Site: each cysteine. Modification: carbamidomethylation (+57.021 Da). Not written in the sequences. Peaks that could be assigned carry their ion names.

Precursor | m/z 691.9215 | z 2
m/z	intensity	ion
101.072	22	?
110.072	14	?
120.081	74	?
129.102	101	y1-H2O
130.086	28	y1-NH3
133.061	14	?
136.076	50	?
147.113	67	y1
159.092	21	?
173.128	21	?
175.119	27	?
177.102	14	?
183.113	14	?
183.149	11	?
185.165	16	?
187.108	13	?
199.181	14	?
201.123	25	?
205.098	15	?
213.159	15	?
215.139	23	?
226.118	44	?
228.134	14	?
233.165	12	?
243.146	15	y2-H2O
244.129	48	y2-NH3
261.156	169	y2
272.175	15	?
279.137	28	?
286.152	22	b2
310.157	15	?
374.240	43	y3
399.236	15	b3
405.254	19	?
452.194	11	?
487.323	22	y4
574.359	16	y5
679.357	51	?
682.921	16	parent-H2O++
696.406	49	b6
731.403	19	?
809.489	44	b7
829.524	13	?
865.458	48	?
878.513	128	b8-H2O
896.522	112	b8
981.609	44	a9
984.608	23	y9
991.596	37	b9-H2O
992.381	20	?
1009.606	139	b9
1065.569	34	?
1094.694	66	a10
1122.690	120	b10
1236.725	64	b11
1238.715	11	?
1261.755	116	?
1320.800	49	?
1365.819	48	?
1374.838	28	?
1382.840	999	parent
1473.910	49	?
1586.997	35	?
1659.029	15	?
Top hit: [+27.9949]-TRIPSILSLINK
ID confidence: 45%
Not ruled out: T[+27.9949]RIPSILSLINK, 40%
These differ only in where the modification sits.
Measured neutral mass: 1381.828 Da

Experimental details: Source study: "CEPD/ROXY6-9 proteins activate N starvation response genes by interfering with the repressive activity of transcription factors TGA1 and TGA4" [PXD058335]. The sample comes from Arabidopsis thaliana. Sample details: strain: Col-0; material: root; treatment: biotin 150 µM, 1 h; extract: streptavidin pull-down of biotinylated proteins. Protein cleavage by trypsin. For these measurements the instrument was Q Exactive HF. These are deconvoluted peaks, so an ion of higher charge, the precursor included, can appear at its 1+ m/z.